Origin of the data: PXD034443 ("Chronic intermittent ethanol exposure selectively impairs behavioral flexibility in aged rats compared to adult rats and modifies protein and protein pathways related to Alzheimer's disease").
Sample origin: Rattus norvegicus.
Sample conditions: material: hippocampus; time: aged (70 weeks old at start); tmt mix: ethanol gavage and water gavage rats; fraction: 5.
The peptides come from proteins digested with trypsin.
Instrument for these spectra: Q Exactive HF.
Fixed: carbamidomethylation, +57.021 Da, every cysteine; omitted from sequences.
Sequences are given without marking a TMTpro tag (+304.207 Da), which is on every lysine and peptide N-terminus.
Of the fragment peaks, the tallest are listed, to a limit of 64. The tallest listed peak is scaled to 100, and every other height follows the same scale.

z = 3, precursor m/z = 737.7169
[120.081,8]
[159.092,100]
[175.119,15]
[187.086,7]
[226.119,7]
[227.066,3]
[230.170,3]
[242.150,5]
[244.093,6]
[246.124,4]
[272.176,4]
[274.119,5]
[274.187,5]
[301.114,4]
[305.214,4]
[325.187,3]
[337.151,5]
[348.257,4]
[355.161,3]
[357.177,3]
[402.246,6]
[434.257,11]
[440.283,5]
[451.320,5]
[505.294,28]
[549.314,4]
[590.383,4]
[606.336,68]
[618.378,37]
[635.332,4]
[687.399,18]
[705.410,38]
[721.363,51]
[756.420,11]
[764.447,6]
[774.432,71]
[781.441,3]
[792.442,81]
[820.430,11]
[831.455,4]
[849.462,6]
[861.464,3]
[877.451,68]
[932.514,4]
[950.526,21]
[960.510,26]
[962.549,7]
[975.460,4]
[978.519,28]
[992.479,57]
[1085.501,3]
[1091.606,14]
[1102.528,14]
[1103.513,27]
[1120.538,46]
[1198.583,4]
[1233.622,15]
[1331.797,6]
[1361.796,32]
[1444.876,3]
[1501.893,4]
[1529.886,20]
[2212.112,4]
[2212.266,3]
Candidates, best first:
#1 EALSSWLQDGVDGFQVR (very strong, 99%)
PTMs: only the fixed ones | Chemical formula: C92[13C]7H152N24[15N]2O31 | Calculated monoisotopic mass: 2210.1292 Da | Precursor mass error: -0.2 ppm | Organism: Rattus norvegicus | Measured neutral mass: 2210.129 Da | Residues whose order the peaks leave open: none
Fragment ions: 120.081 imm(F); 159.092 imm(W); 175.119 y1; 242.150 int LQ; 244.093 int QD; 246.124 int SW-CO; 274.119 int SW; 274.187 y2; 301.114 int QDG; 305.214 intact tag; 357.177 int LQD; 402.246 y3; 434.257 b1; 505.294 b2; 549.314 y4; 590.383 a3; 606.336 y5; 618.378 b3; 687.399 b4-H2O; 705.410 b4; 721.363 y6; 764.447 a5; 774.432 b5-H2O; 792.442 b5; 820.430 y7; 877.451 y8; 950.526 a6; 960.510 b6-H2O; 975.460 y9-NH3; 978.519 b6; 992.479 y9; 1091.606 b7; 1102.528 y10-H2O; 1103.513 y10-NH3; 1120.538 y10; 1233.622 y11